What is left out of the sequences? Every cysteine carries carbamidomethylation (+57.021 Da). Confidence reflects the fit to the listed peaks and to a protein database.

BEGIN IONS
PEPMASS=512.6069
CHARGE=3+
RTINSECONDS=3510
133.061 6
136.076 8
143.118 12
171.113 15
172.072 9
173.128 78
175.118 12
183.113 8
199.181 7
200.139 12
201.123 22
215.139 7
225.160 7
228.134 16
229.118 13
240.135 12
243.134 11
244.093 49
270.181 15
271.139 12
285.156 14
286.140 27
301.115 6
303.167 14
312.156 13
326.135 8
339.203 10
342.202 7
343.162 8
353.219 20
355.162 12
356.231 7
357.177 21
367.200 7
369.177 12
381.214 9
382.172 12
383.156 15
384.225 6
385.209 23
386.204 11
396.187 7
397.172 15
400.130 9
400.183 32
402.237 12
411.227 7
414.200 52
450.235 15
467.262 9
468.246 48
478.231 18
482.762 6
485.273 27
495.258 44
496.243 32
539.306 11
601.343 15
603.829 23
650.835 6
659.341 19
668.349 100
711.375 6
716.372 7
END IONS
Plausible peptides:
  SLEELLLDANQLR with a sodium ion in place of a proton (+21.982 Da); the site is not settled	very likely
Interpreted peaks:
* 175.12 = y1
* 601.34 = y5
* 482.76 = y8^2
* 539.31 = y9^2
* 603.83 = y10^2
* 668.35 = y11^2
* 201.12 = b2
* 659.34 = y11-H2O^2
* 716.37 = y12-NH3^2
* 183.11 = b2-H2O
* 312.16 = b3-H2O
* 173.13 = a2

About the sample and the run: Sample organism: Homo sapiens. Conditions of this sample: strain: HEK-293T; material: cells; genotype: Flag empty vector; treatment: anti-Flag immunoprecipitation; time: 48 h after transfection; extract: Flag M2-agarose pull-down, SDS-PAGE. Proteolytic enzyme: trypsin. Instrument used: Orbitrap Fusion Lumos. Fragmentation used: HCD.